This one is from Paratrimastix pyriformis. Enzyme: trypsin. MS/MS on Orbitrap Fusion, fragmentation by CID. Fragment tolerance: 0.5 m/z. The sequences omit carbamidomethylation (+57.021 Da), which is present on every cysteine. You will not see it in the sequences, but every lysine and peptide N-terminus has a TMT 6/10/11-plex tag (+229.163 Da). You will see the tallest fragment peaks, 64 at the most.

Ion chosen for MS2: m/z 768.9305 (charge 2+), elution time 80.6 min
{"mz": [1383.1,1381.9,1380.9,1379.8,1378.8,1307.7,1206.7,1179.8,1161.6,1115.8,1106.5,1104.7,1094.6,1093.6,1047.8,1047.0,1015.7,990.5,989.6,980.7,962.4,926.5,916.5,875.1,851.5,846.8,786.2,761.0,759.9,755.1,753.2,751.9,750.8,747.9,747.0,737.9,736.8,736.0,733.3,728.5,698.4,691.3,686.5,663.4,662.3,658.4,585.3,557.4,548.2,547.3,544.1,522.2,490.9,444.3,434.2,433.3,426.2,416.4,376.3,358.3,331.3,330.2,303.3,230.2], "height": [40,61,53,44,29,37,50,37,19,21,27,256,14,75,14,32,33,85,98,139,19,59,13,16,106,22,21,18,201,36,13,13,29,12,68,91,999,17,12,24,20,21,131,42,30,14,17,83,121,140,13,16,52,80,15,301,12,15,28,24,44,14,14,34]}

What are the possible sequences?
  TILESTDDGK [0.99]

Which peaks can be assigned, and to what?
376.3 = y1, 433.3 = y2, 663.4 = y4, 851.5 = y6, 980.7 = y7, 490.9 = y7²⁺, 1093.6 = y8, 547.3 = y8²⁺, 1206.7 = y9, 331.3 = b1, 444.3 = b2, 557.4 = b3, 686.5 = b4, 989.6 = b7, 1104.7 = b8, 1161.6 = b9, 358.3 = y1-H2O, 303.3 = a1, 759.9 = precursor-H2O²⁺, 434.2 = y2 13C, 1094.6 = y8 13C